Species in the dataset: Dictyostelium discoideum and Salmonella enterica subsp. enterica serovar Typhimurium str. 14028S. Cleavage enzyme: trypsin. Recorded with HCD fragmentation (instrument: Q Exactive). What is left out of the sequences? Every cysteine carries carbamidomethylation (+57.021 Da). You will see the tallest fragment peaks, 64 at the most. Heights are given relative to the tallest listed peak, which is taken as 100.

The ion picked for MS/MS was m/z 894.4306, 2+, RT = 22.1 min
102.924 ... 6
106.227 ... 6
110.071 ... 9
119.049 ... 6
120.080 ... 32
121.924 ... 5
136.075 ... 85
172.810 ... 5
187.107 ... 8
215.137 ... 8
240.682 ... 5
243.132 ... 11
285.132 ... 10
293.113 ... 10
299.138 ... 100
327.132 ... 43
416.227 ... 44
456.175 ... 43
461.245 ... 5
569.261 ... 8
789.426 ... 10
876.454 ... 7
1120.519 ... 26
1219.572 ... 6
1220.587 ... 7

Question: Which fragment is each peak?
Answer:
416.227 → y3
789.426 → y6
876.454 → y7
1120.519 → y9
327.132 → b2
456.175 → b3
569.261 → b4
299.138 → a2
215.137 → internal-EL-CO
243.132 → internal-EL
285.132 → internal-HF
293.113 → internal-YE
110.071 → Imm-H
120.080 → Imm-F
136.075 → Imm-Y

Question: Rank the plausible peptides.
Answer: {"YYELVDESPYIHFL": "high"}

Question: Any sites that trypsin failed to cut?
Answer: Zero missed sites.